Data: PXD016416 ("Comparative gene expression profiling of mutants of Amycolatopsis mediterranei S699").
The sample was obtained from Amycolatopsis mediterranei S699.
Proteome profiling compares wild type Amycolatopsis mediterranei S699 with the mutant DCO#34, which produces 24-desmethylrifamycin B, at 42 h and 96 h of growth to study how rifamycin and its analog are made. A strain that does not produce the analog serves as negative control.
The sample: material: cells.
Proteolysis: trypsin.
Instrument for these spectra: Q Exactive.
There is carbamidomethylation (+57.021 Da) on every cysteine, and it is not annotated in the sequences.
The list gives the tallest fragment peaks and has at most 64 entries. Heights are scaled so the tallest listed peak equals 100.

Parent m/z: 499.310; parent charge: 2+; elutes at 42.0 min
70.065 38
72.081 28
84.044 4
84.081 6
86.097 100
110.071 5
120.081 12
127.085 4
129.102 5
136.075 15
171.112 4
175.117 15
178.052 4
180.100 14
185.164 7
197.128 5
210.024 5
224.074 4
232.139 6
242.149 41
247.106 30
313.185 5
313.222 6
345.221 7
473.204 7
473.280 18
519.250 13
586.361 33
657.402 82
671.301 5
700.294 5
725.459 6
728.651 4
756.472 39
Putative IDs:
1. AGLVALQIGR (confidence 0.99)
Formula: C44H80N14O12
Matched intensity: 66%
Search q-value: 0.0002
Protein: glutaryl-CoA dehydrogenase (ETF) (RAM_11540, A0A9R0U7N3)
Organism: Amycolatopsis mediterranei
Order taken from the database: A1-L3
What each peak is:
175.117  y1
232.139  y2
345.221  y3
473.280  y4
586.361  y5
657.402  y6
756.472  y7
242.149  b3
171.112  internal-GL
313.185  internal-ALQ
72.081  imm. V
84.044  imm. Q-NH3
86.097  imm. L/I